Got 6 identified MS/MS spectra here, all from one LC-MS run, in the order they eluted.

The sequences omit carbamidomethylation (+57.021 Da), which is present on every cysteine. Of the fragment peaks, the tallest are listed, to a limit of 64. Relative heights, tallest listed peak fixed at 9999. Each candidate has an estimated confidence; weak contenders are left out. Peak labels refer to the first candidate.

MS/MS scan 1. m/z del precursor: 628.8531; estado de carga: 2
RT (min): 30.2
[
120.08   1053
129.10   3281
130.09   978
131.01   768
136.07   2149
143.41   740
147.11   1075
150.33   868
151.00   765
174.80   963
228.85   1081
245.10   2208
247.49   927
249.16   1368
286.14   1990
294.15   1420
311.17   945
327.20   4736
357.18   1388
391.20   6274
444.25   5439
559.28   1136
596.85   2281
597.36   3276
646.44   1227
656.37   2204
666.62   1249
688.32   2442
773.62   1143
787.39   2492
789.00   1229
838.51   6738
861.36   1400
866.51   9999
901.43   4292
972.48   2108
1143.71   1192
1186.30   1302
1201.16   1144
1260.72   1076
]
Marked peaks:
- 147.11: y1 +K
- 294.15: y2 +M[Oxidation]
- 391.20: y3 +P
- 656.37: b6
- 866.51: b8 +PI
- 129.10: y1-H2O
- 130.09: y1-NH3
- 327.20: y3-CH4SO
- 838.51: a8
- 596.85: precursor-CH4SO++
- 286.14: int. GEV
- 597.36: precursor-CH4SO++ M+1
Leading candidate: RGEVTIPIPM[Oxidation]K
Certainty: fairly high
Elemental formula: C55H97N15O16S | Precursor mass error: -3.3 ppm

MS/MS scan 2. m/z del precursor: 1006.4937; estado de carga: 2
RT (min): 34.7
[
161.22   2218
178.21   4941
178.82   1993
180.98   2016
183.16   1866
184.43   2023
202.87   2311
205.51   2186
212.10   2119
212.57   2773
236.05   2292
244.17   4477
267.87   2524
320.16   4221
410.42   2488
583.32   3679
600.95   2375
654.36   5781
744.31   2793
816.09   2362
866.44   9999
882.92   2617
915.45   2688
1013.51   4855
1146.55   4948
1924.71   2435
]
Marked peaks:
- 244.17: y2 +PK
- 583.32: y5 +PNQ
- 654.36: y6 +A
- 866.44: y8 +PD
- 1013.51: y9 +F
- 320.16: b3 +TAF
- 1146.55: b10
- 212.10: int. PN
Leading candidate: TAFALETQHFPDAPNQPK
Certainty: fairly high
Elemental formula: C91H134N24O28 | Precursor mass error: -3.5 ppm

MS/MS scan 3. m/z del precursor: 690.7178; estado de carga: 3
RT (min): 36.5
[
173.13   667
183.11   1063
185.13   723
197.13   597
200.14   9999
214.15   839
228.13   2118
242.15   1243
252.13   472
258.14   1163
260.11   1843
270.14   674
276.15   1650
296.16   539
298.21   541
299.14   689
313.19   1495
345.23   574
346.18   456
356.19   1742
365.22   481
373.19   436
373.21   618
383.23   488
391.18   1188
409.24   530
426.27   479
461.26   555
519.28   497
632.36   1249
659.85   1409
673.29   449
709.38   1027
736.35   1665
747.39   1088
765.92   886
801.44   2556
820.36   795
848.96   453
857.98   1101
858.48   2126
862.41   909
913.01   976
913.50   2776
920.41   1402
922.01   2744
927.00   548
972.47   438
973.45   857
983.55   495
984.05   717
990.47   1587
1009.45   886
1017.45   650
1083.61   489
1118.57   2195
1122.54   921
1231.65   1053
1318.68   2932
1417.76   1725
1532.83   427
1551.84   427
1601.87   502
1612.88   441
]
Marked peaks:
- 276.15: y2 +EK
- 391.18: y3 +D
- 519.28: y4 +K
- 632.36: y5 +L
- 747.39: y6 +D
- 862.41: y7 +D
- 990.47: y8 +Q
- 1118.57: y9 +K
- 1231.65: y10 +L
- 1318.68: y11 +S
- 659.85: y11++
- 1417.76: y12 +V
- 709.38: y12++
- 765.92: y13++ +L
- 1601.87: y14 +A
- 801.44: y14++
- 857.98: y15++ +L
- 922.01: y16++ +Q
- 228.13: b2 +NI
- 356.19: b3 +Q
- 258.14: y2-H2O
- 972.47: y8-H2O
- 973.45: y8-NH3
- 913.01: y16-H2O++
- 913.50: y16-NH3++
- 200.14: a2
- 185.13: int. LA
- 214.15: int. IQ-CO
- 242.15: int. IQ
- 298.21: int. LAL
- 313.19: int. QLA
- 426.27: int. IQLA
- 858.48: y15++ M+1
Leading candidate: NIQLALVSLKQDDLKDEK
Certainty: high
Elemental formula: C90H156N24O31 | Precursor mass error: -2.5 ppm

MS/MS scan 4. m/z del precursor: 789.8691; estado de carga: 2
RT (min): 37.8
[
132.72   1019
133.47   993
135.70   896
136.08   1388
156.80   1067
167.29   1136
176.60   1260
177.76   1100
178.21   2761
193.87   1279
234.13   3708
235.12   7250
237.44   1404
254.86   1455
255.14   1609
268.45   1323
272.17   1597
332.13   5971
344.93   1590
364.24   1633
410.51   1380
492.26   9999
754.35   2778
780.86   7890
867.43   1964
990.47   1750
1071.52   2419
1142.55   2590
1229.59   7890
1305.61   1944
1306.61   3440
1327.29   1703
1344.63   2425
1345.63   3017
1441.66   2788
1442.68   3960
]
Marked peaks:
- 272.17: y2 +PR
- 492.26: y4 +GY
- 754.35: y6 +FD
- 867.43: y7 +L
- 1071.52: y9 +GF
- 1142.55: y10 +A
- 1229.59: y11 +S
- 1344.63: y12 +D
- 1441.66: y13 +P
- 235.12: b2 +HP
- 255.14: y2-NH3
- 332.13: b3-H2O
- 780.86: precursor-H2O++
- 136.08: immonium Y
- 1345.63: y12 M+1
- 1442.68: y13 M+1
Leading candidate: HPDSAGFLFDGYPR
Certainty: high
Elemental formula: C73H99N19O21 | Precursor mass error: -1.7 ppm

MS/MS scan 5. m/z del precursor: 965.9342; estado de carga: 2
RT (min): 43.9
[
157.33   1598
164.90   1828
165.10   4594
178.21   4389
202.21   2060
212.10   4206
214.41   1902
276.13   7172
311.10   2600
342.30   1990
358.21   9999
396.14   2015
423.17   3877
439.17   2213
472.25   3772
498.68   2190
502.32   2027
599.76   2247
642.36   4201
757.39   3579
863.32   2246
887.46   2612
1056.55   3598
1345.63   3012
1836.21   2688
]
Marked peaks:
- 358.21: y3 +PNK
- 472.25: y4 +N
- 642.36: y6 +GL
- 757.39: y7 +D
- 1056.55: y9 +WI
- 1345.63: y12 +SSD
- 276.13: b2 +FQ
- 423.17: b3 +M[Oxidation]
- 212.10: int. NP
- 311.10: int. M[Oxidation]Y
Leading candidate: FQM[Oxidation]YSSDWIDGLNPNK
Certainty: high
Elemental formula: C86H123N21O28S | Precursor mass error: -1.5 ppm

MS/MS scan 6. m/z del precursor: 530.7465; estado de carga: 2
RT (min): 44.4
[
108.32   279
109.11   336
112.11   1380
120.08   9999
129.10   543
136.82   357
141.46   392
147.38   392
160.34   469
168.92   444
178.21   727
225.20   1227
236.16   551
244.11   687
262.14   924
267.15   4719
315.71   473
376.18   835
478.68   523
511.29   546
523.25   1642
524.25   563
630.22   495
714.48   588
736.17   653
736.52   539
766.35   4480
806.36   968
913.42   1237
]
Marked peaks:
- 262.14: y2 +DK
- 376.18: y3 +N
- 523.25: y4 +F
- 766.35: y6 +GW
- 913.42: y7 +F
- 129.10: y1-H2O
- 267.15: a2
- 244.11: int. GW
- 120.08: immonium F
Leading candidate: FFGWFNDK
Certainty: high
Elemental formula: C54H65N11O12 | Precursor mass error: -2.8 ppm

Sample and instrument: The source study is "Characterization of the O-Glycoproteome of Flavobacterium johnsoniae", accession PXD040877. The sample analysed here came from Flavobacterium johnsoniae UW101. The sample: strain: UW101; extract: SDS-PAGE gel bands, trypsin digest. Digestion enzyme: trypsin. MS instrument: Orbitrap Fusion Lumos.